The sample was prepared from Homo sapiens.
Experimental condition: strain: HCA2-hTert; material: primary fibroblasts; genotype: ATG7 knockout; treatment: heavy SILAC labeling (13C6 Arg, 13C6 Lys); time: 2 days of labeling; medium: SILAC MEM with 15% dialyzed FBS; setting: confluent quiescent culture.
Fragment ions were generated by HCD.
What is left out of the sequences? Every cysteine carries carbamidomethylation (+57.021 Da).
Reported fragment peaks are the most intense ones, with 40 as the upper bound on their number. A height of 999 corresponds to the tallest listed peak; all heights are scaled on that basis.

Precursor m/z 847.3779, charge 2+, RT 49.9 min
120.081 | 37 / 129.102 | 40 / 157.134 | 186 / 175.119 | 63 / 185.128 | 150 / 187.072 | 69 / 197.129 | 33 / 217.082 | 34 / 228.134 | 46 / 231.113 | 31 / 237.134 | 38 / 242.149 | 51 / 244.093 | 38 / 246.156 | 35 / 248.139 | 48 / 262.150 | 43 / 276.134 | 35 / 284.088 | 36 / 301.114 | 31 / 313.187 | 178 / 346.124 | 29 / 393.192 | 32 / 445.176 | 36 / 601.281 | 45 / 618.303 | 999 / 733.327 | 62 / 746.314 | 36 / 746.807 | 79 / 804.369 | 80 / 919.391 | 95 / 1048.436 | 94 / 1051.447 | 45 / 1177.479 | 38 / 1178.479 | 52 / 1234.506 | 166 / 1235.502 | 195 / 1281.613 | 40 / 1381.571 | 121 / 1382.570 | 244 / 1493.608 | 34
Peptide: ALQFGEEDADPGAMSR 0.99
Elemental formula: C70H108N20O27S
Precursor mass error: -0.1 ppm
Matched intensity: 79%
Bonds covered: 12 of 15
Protein's organism: Homo sapiens
Stretches of unproven order: A1-L2, P11-A13
Matched peaks:
F immonium: 120.081
a2: 157.134
y1: 175.119
b2: 185.128
internal-GE: 187.072
internal-LQ: 242.149
internal-QF-CO: 248.139
y2: 262.150
internal-QF: 276.134
b3: 313.187
y3: 393.192
y6-NH3: 601.281
y6: 618.303
y7: 733.327
y14-H2O++: 746.314
y14-NH3++: 746.807
y8: 804.369
y9: 919.391
y10: 1048.436
y11: 1177.479
y11 isotope: 1178.479
y12: 1234.506
y12 isotope: 1235.502
y13: 1381.571